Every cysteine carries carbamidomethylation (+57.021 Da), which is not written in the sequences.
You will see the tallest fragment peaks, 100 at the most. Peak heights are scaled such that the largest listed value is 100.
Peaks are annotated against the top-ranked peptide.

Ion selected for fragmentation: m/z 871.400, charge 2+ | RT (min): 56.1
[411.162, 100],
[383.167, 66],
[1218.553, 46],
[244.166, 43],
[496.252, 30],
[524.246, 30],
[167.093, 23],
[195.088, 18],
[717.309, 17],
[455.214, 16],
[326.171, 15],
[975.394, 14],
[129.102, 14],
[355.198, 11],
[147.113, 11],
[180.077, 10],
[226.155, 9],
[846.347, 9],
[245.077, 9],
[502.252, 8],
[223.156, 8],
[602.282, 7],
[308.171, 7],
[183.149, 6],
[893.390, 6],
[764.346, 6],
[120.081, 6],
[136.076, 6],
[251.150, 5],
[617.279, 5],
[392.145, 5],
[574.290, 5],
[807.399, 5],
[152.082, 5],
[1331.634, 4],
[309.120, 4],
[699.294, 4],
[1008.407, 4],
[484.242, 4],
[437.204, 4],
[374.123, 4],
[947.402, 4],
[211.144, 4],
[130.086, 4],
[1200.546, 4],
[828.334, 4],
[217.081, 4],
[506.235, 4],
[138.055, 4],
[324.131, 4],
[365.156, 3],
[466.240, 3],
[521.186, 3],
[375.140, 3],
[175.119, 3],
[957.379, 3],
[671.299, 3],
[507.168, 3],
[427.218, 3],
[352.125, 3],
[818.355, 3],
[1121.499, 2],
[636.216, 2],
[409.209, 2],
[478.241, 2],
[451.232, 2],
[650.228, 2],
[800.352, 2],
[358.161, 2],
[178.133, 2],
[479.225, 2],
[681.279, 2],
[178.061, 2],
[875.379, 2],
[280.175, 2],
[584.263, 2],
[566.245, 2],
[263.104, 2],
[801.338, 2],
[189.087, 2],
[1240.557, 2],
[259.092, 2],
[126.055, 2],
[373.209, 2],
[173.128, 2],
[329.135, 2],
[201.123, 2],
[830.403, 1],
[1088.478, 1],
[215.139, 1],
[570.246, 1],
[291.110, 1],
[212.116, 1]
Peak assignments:
y1: 147.11
y2: 244.17
y3: 373.21
y4: 502.25
y5: 617.28
y6: 764.35
y7: 893.39
y8: 1008.41
y9: 1121.50
y10: 1218.55
y11: 1331.63
b2: 217.08
b4: 411.16
b5: 524.25
b11: 1240.56
y1-H2O: 129.10
y1-NH3: 130.09
y2-H2O: 226.16
y3-H2O: 355.20
y4-H2O: 484.24
y7-H2O: 875.38
y10-H2O: 1200.55
b5-H2O: 506.24
a2: 189.09
a4: 383.17
a5: 496.25
int(GH-CO): 167.09
int(IP-CO): 183.15
int(GH): 195.09
int(IP): 211.14
int(HI-CO): 223.16
int(DE): 245.08
int(HI): 251.15
int(EE): 259.09
int(FD): 263.10
int(GHI): 308.17
int(EGH): 324.13
int(PLD): 326.17
int(LDE): 358.16
int(DEF): 392.15
int(PLDE): 455.21
int(EFDE): 521.19
int(PLDEF): 602.28
int(PLDEFD): 717.31
imm. F: 120.08
First choice: SEGHIPLDEFDEEPK
Estimated probability: 99%
PTMs: none | Formula: C76H112N18O29 | Monoisotopic mass: 1740.7843 Da | Cleavages seen: 12 of 14 | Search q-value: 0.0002 | From protein: Cytidylate kinase (cmk, Q73KY7) | Species: Treponema denticola | Neutral mass: 1740.785 Da

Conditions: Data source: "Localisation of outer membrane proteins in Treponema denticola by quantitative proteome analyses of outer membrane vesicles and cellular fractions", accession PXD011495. The sample is from Treponema denticola ATCC 35405. Experimental condition: strain: ATCC 35405. Proteins were subjected to digestion with trypsin. The data come from Q Exactive.